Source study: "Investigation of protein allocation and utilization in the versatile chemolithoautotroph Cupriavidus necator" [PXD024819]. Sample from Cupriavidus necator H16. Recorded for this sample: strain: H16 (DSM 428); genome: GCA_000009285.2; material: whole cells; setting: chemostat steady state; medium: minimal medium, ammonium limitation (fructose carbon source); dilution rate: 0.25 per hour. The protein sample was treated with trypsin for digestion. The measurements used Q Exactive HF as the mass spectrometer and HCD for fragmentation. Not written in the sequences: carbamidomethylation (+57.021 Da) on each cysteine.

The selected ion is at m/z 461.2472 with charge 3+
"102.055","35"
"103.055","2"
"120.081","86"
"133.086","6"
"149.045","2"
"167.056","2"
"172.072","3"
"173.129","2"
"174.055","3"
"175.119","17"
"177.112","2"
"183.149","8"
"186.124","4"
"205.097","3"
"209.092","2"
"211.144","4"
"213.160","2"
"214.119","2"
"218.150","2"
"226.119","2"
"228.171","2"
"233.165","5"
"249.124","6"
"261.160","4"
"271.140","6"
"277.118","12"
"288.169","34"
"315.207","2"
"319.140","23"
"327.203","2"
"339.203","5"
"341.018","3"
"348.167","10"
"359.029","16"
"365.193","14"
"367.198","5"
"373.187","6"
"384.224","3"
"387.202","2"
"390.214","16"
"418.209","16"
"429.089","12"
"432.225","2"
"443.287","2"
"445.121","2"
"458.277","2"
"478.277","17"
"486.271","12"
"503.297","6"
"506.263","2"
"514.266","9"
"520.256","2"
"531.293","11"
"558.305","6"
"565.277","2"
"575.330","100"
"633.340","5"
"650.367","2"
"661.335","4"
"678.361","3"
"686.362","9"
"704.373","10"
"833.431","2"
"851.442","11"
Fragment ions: 175.119 [y1], 365.193 [y2], 478.277 [y3], 575.330 [y4], 288.169 [y4^2], 704.373 [y5], 851.442 [y6], 205.097 [b2], 319.140 [b3], 418.209 [b4], 531.293 [b5], 678.361 [b6], 348.167 [y2-NH3], 558.305 [y4-NH3], 686.362 [y5-H2O], 833.431 [y6-H2O], 514.266 [b5-NH3], 661.335 [b6-NH3], 390.214 [a4], 503.297 [a5], 650.367 [a6], 172.072 [int(GN)], 183.149 [int(PL-CO)], 186.124 [int(NV-CO)], 211.144 [int(PL)], 213.160 [int(VL)], 214.119 [int(NV)], 233.165 [int(LF-CO)], 249.124 [int(FE-CO)], 261.160 [int(LF)], 271.140 [int(GNV)], 277.118 [int(FE)], 327.203 [int(NVL)], 384.224 [int(GNVL)], 102.055 [immonium E], 120.081 [immonium F]
Possible peptides:
- FGNVLFEPLW(kyn)R: 90%
Precursor error: +0.5 ppm
Share of listed intensity explained: 82%
Bond coverage: 9 of 10
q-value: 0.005
Protein: Glucose-6-phosphate 1-dehydrogenase (zwf2, Q0K136)
Protein's organism: Cupriavidus necator
Observed mass: 1380.720 Da